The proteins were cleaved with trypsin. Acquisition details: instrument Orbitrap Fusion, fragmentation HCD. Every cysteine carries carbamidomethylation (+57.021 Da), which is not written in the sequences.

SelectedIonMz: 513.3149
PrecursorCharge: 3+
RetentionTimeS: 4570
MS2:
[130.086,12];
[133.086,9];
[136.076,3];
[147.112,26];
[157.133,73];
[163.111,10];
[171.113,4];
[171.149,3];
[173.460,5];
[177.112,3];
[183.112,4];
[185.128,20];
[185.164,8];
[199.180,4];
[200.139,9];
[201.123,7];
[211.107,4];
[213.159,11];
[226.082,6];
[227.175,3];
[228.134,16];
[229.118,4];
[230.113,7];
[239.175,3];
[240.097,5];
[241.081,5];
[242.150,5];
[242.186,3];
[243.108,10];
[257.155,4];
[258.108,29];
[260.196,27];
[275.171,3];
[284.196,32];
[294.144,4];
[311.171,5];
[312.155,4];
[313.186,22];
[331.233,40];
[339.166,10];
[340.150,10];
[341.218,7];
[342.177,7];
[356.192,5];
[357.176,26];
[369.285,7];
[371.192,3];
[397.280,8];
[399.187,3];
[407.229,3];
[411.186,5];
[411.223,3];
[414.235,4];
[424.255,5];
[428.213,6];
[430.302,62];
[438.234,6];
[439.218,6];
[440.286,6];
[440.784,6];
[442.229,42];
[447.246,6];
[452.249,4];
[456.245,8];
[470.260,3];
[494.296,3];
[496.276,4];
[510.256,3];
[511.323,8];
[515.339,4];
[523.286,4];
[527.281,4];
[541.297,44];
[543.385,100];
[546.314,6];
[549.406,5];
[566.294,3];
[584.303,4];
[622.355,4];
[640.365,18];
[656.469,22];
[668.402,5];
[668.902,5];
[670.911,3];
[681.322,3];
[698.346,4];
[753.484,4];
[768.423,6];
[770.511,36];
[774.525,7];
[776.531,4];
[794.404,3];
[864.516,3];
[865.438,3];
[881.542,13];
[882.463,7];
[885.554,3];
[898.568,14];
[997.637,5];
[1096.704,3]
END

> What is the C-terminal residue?
Lysine, symbol K.

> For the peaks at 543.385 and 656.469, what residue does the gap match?
Peak-to-peak difference 113.084; matches leucine or isoleucine (L/I), residue mass 113.084.

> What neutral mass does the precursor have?
Neutral mass = 3 × (m/z − 1.00728) = 1536.923 Da.

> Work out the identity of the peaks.
y1 147.112, y2 260.196, y3 331.233, y4 430.302, y5 543.385, y6 656.469, y7 770.511, y8 898.568, y9 997.637, y10 1096.704, b2 185.128, b3 313.186, b4 442.229, b5 541.297, b6 640.365, b7 768.423, b8 882.463, y1-NH3 130.086, y2-H2O 242.186, y7-NH3 753.484, y8-NH3 881.542, y12-H2O(2+) 668.402, b5-H2O 523.286, b6-H2O 622.355, b8-NH3 865.438, a2 157.133, a4 414.235, int VA 171.113, int IV-CO 185.164, int II-CO 199.180, int VQ-CO 200.139, int EV-CO 201.123, int EV-H2O 211.107, int IV 213.159, int II 227.175, int VQ 228.134, int EV 229.118, int QE-CO 230.113, int QE-H2O 240.097, int IQ 242.150, int QN 243.108, int QE 258.108, int IVA 284.196, int QEV-H2O 339.166, int NII 341.218, int VQN 342.177, int QNI 356.192, int QEV 357.176, int IQE 371.192, int IIVA 397.280, int NIIV 440.286, int QEVV 456.245, int IQEV 470.260, y12-H2O(2+) isotope 668.902

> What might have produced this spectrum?
AIQEVVQNIIVAIK [99%]

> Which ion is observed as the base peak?
m/z 543.385 is identified as y5, representing the last 5 residues (IVAIK), charge 1+.